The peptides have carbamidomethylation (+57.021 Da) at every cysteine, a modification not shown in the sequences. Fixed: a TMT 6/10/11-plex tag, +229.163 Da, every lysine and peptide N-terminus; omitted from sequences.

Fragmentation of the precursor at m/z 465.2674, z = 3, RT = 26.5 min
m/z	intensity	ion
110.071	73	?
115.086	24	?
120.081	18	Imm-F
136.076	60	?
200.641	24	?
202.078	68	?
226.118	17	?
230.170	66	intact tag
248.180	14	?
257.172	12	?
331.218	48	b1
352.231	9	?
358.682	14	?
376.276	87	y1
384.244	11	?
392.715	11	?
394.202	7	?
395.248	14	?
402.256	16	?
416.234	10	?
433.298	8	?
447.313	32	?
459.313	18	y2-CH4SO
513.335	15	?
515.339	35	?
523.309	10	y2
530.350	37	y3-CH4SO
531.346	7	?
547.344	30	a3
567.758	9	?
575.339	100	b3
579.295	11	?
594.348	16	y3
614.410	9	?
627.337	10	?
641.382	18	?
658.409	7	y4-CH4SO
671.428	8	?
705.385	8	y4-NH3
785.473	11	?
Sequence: TPFPQAM(ox)K, 99%
Elemental formula: C58[13C]8H106N12[15N]2O16S; Monoisotopic mass: 1392.7841 Da; Matched intensity: 44%; Backbone bonds with an ion: 5 of 7; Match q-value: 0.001; Order not shown by the fragments: P2-F3, P4-Q5

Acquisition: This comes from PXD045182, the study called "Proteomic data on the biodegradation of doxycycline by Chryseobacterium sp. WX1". Organism of origin: Chryseobacterium sp. P567. Sample conditions: strain: WX1; material: cells; time: 24 h; medium: doxycycline degradation medium. enzyme=trypsin. Fragmentation: HCD; instrument: Orbitrap Exploris 480.